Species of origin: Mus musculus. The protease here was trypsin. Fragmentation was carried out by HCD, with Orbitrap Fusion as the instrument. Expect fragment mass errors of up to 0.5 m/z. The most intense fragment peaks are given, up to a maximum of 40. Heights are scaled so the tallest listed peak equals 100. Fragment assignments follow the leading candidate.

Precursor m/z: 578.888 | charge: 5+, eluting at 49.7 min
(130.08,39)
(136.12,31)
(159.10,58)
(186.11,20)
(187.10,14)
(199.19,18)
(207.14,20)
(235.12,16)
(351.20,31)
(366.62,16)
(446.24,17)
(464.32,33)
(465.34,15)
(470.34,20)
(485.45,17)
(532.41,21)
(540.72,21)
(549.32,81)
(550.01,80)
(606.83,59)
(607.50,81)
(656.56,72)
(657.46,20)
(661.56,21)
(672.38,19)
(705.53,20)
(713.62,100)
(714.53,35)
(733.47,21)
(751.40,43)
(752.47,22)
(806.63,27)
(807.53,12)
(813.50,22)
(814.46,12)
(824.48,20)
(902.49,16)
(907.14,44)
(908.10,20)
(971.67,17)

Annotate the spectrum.
| m/z | ion |
|---|---|
| 159.10 | imm. W |
| 186.11 | a2 |
| 207.14 | y3++ |
| 351.20 | b3 |
| 446.24 | b4-H2O |
| 464.32 | b4 |
| 470.34 | y4 |
| 485.45 | y8++ |
| 549.32 | y9++ |
| 606.83 | y10++ |
| 656.56 | y11++ |
| 713.62 | y12++ |
| 733.47 | b13++ or b6-H2O |
| 751.40 | b6 |
| 752.47 | b6 isotope |
| 806.63 | y13++ |
| 813.50 | y7 |
| 814.46 | y7 isotope |
| 907.14 | y16++ |
| 971.67 | y17++ |

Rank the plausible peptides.
NVHLWTPTEGGSWNVDQRPFVGHTR (confident)

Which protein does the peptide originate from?
Glutamate-rich WD repeat-containing protein 1 (Grwd1, Q810D6), residues 238 to 262.

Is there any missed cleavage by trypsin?
There are none.

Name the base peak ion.
Ion y12++ is the peak at m/z 713.62: the last 12 residues (NVDQRPFVGHTR), charge 2+.